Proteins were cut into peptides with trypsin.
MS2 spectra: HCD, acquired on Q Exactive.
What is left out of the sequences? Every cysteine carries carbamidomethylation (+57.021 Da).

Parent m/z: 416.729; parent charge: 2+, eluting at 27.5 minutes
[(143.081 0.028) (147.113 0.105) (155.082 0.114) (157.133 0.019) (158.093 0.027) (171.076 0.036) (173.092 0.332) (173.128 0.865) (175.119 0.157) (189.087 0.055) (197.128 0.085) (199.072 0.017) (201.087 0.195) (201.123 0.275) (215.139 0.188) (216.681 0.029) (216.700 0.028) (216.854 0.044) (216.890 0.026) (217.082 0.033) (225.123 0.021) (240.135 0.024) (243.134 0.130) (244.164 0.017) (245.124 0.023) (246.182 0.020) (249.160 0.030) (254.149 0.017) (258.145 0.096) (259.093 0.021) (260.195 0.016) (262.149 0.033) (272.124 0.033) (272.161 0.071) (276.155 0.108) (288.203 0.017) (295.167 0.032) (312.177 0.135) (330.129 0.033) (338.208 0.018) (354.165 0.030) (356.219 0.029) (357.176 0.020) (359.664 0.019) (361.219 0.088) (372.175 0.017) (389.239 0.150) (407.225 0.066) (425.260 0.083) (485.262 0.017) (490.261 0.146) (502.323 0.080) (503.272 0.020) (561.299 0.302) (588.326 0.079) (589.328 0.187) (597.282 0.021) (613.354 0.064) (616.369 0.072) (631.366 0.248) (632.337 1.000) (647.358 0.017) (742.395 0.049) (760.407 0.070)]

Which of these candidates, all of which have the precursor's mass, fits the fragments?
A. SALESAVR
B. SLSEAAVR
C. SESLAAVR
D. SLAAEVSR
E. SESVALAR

SLAAEVSR (D). Matched b and y ions by option: 3 for A, 3 for B, 3 for C, 8 for D and 3 for E.

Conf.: 95%
Matched peaks: {"632.337": "y6+", "173.128": "a2+", "561.299": "y5+", "201.123": "b2+", "175.119": "y1+", "490.261": "y4+", "361.219": "y3+", "272.161": "b3+", "272.124": "int. AAE", "262.149": "y2+", "143.081": "int. AA", "158.093": "y1-NH3+", "245.124": "y2-NH3+", "244.164": "a3+", "254.149": "b3-H2O+"}
Looks chimeric with: AEEILEK/2 at m/z 416.23, with y1+ 147.113, b2+ 201.087, y2+ 276.155, b3+ 330.129, y3+ 389.239, y4+ 502.323, y5+ 631.366, y6+ 760.407